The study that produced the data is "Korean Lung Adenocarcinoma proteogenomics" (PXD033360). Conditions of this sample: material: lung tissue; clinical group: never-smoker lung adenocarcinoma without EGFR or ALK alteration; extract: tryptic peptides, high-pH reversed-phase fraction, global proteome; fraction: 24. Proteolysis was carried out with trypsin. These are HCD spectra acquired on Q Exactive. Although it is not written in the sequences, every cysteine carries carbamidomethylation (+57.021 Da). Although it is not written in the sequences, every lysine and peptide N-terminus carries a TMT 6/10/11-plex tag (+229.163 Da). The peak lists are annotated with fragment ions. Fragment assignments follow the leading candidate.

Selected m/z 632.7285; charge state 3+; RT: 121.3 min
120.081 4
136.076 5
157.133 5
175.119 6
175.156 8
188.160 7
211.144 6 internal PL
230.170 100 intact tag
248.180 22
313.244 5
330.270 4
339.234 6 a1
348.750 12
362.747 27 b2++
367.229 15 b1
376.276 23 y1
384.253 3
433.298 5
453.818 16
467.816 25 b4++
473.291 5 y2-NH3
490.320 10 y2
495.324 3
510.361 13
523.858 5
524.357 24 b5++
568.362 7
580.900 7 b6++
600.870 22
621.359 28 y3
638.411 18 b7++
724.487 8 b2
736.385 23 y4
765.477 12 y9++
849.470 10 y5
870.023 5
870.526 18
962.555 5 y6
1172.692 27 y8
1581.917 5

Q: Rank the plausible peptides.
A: HKPLLIDMNK (confidence 99%)

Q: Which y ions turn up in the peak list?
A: y1, y2, y3, y4, y5, y6, y8 and y9.